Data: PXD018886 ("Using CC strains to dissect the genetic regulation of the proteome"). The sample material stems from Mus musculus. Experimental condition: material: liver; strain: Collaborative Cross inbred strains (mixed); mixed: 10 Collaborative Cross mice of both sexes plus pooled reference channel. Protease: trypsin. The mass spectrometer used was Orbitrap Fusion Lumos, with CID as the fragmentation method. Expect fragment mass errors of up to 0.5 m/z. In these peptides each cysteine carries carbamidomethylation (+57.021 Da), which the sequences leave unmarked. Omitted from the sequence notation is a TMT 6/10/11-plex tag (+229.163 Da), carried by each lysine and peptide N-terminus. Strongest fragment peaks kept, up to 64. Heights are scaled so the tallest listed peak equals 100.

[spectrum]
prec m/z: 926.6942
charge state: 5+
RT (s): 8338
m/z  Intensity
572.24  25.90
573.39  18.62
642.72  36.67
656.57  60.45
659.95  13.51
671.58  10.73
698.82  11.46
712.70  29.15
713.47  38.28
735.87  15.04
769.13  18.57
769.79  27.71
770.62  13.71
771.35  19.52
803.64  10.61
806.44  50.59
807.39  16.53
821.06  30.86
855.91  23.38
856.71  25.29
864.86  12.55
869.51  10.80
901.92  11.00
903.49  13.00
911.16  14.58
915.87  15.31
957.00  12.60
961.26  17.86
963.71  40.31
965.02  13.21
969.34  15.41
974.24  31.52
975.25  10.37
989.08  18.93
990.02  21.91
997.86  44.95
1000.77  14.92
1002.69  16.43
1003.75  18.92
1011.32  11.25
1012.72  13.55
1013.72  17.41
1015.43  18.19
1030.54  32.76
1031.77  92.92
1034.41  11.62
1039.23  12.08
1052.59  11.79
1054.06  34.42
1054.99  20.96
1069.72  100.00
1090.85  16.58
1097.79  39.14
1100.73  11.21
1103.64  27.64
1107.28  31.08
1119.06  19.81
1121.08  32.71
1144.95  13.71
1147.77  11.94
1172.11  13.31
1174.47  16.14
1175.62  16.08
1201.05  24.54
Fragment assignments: 572.24 [y3], 806.44 [y5], 1031.77 [y28 3+], 1107.28 [y30 3+], 1030.54 [b7], 1174.47 [b9], 656.57 [b10 2+], 963.71 [b16 2+], 1121.08 [b19 2+ or b30 3+], 807.39 [y5 M+1]
Assignment: IDDMLNVSGHLLSTAEVESALVEHEAVAEAAVVGHPHPVK 0.99
Molecular formula: C198[13C]8H332N52[15N]2O64S; Monoisotopic mass: 4628.4314 Da; Backbone bonds with an ion: 7 of 39; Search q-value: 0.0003; Observed mass: 4628.435 Da; Stretches of unproven order: I1-V7, S8-G9, S13-E16, V17-H35, P36-H37, P38-K40